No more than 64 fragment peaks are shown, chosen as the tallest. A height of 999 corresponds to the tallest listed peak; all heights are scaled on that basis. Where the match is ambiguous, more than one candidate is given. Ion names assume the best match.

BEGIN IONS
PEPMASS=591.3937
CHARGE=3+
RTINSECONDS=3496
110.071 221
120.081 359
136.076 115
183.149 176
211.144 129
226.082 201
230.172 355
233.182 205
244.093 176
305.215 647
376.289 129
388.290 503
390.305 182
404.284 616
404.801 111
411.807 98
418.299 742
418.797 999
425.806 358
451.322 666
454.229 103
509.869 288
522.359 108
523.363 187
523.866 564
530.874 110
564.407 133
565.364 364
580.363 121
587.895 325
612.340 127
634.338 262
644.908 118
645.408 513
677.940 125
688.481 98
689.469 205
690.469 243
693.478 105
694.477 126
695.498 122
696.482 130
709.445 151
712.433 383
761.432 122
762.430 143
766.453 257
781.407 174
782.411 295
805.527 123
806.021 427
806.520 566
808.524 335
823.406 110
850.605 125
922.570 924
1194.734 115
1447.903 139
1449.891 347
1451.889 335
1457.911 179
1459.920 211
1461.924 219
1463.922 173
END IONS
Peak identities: 451.32 y1; 565.36 y2; 712.43 y3; 922.57 y5; 677.94 y6++; 418.30 b1; 850.61 b2; 425.81 b2++; 530.87 b4++; 522.36 b4-NH3++; 390.31 a1; 120.08 imm F; 305.22 intact tag
What it could be:
1. [TMTpro]-LK[TMTpro]PLFNK[TMTpro] - 0.98
Matched intensity: 29% | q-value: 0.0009 | Source protein: Cation-dependent mannose-6-phosphate receptor (M6PR, P20645) | Position in protein: 52-58 | Taxon: Homo sapiens | Precursor neutral mass: 1771.159 Da

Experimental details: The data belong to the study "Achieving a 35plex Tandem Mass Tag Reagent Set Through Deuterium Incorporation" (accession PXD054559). The sample was obtained from Homo sapiens. Sample conditions: material: cells. The digestion used trypsin. Precursor fragmentation: HCD.